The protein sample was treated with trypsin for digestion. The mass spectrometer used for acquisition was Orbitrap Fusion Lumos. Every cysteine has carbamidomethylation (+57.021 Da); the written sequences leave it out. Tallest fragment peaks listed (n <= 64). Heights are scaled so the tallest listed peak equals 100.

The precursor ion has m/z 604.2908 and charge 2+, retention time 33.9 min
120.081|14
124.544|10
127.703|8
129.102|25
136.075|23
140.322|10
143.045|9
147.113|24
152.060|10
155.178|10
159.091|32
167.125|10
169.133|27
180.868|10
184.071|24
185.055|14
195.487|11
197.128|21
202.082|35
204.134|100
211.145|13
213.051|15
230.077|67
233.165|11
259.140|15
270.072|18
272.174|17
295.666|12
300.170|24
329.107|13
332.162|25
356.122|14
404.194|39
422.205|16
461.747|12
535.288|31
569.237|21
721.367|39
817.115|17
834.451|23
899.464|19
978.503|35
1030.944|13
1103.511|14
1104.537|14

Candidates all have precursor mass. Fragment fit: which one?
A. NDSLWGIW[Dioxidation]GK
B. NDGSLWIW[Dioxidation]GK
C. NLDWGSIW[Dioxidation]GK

B, namely NDGSLWIW[Dioxidation]GK. Matching the b and y ions to the spectrum gives 6 for A, 8 for B and 4 for C.

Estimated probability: 0.90
Assigned peaks: y2+ (204.134), b2+ (230.077), y3-H2O+ (404.194), y5+ (721.367), a2+ (202.082), y8+ (978.503), imm. W (159.091), y4+ (535.288), y1-H2O+ (129.102), internal IW[Dioxidation] (332.162), y1+ (147.113), internal LW (300.170), y6+ (834.451), b3-NH3+ (270.072), internal LW-CO (272.174), y3+ (422.205), b2-NH3+ (213.051), b4-H2O+ (356.122)